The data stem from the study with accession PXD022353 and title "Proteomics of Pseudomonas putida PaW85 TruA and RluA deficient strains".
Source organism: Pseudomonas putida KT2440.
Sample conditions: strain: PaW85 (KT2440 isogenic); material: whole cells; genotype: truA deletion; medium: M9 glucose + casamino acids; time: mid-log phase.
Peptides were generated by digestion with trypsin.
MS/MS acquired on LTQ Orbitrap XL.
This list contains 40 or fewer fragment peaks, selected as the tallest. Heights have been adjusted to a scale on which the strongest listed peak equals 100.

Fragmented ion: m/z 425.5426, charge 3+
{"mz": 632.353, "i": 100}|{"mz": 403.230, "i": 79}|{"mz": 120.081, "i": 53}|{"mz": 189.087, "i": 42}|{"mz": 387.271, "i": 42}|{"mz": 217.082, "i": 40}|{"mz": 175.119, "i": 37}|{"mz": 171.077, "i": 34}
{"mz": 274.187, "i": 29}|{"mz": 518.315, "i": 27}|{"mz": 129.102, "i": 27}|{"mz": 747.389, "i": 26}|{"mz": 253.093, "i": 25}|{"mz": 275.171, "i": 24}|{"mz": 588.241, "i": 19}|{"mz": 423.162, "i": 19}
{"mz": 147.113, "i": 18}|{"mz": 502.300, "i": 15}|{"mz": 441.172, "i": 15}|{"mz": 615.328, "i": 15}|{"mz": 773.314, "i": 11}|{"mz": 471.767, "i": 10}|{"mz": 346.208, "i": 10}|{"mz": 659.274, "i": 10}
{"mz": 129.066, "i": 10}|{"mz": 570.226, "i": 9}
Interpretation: DHSTFANVGAGAK (confidence 99%)
Mods: none
Calculated mass: 1273.6051 Da
Matched intensity: 56%
Cleavages seen: 9 of 12
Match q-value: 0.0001
Source protein: Outer membrane porin F (oprF, Q88L46)
Residues: 128-140
Fragment matches:
imm. F 120.08
int. GA 129.07
y1-H2O 129.10
y1 147.11
int. ST-H2O 171.08
int. ST 189.09
b2 253.09
y3 275.17
y4 346.21
y5 403.23
b4-H2O 423.16
b4 441.17
y6 502.30
b5-H2O 570.23
b5 588.24
b6 659.27
b7 773.31